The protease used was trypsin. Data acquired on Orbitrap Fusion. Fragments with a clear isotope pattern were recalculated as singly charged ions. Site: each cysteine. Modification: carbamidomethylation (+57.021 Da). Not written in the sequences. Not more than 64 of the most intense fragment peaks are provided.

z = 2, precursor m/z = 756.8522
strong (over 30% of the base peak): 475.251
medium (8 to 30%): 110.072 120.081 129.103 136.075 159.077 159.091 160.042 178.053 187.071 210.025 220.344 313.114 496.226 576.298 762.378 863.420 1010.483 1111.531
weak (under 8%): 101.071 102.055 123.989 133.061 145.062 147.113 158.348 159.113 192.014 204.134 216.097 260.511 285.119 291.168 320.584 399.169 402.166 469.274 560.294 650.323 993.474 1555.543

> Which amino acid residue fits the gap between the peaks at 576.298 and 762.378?
The residue mass of tryptophan (W) is 186.079, which matches the gap of 186.080.

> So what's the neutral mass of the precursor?
Take the m/z, subtract 1.00728, multiply what remains by 2, and you get 1511.690 Da.

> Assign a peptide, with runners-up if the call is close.
1. DASGATFTWTPSSGK [99%]

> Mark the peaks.
immonium F (120.081), y1-H2O (129.103), int SG (145.062), y1 (147.113), a2 (159.077), immonium W (159.091), b2 (187.071), y2 (204.134), int ASG (216.097), y3 (291.168), b4-H2O (313.114), b5 (402.166), y5 (475.251), y6 (576.298), y7 (762.378), y8 (863.420), y9-NH3 (993.474), y10 (1111.531)

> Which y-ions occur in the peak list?
y1, y2, y3, y5, y6, y7, y8 and y10.

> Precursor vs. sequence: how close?
We calculate m/z 756.8519, so the error is +0.4 ppm.